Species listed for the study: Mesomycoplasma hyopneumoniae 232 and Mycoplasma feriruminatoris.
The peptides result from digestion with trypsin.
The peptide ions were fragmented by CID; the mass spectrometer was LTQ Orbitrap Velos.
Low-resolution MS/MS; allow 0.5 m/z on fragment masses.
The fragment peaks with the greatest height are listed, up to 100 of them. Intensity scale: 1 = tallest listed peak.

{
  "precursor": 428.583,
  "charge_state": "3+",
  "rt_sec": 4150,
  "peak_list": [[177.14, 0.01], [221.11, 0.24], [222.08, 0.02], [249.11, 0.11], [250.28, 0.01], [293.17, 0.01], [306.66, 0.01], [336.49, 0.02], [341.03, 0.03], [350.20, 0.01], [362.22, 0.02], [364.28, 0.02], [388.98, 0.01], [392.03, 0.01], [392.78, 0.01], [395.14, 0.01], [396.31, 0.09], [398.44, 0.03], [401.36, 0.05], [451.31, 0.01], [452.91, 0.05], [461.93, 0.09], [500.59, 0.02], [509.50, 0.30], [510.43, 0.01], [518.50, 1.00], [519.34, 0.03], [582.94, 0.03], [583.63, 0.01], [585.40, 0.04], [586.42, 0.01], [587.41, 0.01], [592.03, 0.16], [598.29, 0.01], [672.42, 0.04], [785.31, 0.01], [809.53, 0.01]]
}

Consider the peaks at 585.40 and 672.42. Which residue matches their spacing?
Subtraction gives 87.02, which matches the residue mass of serine (S) (87.03).

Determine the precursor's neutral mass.
The expression (m/z − 1.00728) × 3 evaluates to 1282.727 Da.

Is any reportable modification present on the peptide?
No.

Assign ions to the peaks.
* 585.40 = y(5)+
* 672.42 = y(6)+
* 461.93 = y(8)++
* 518.50 = y(9)++
* 592.03 = y(10)++
* 249.11 = b(2)+
* 396.31 = y(7)-H2O++
* 452.91 = y(8)-H2O++
* 509.50 = y(9)-H2O++
* 582.94 = y(10)-H2O++
* 221.11 = a(2)+
* 586.42 = y(5)+ M+1

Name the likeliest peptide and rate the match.
- TFLLHSPLVEK | confident, 99%

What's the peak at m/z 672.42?
m/z: 672.42 | Ion: y(6)+ | Description: the last 6 residues (SPLVEK), charge 1+

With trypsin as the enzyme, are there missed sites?
No, none.